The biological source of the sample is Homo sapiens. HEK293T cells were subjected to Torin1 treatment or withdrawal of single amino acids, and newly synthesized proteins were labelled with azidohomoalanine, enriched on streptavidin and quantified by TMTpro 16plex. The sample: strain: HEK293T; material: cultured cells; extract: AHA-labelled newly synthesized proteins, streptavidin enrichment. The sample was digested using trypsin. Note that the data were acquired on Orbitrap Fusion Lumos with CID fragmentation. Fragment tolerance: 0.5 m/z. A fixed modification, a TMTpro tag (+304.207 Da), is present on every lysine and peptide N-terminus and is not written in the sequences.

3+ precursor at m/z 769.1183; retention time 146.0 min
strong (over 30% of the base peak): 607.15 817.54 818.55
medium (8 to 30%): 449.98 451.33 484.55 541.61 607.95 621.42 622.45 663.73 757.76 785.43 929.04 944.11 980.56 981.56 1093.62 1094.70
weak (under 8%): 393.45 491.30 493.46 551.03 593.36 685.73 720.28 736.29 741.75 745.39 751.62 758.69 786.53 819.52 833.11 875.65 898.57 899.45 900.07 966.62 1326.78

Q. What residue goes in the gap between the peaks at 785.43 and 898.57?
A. Measured gap 113.14 versus residue mass 113.08: a match to leucine or isoleucine (L/I).

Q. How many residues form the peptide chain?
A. The peptide is 17 residues long.

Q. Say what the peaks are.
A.
y5 621.42
y7 +PV 817.54
y8 +Y 980.56
y9 +L 1093.62
b3 +AFV 622.45
b4 +Y 785.43
b5 +L 898.57
b5^2+ 449.98
b8^2+ +SNL 607.15
b9^2+ +L 663.73
b4 13C 786.53

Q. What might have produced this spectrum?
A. AFVYLSNLLYPVPLVHR
Confidence: 99%
Next best: none

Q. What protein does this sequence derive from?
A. Kinesin-like protein KIF1A (KIF1A, Q12756), residues 853 to 869.

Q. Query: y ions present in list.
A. y5, y7, y8 and y9.

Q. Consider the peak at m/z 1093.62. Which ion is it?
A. m/z 1093.62: y9, the last 9 residues (LYPVPLVHR), charge 1+.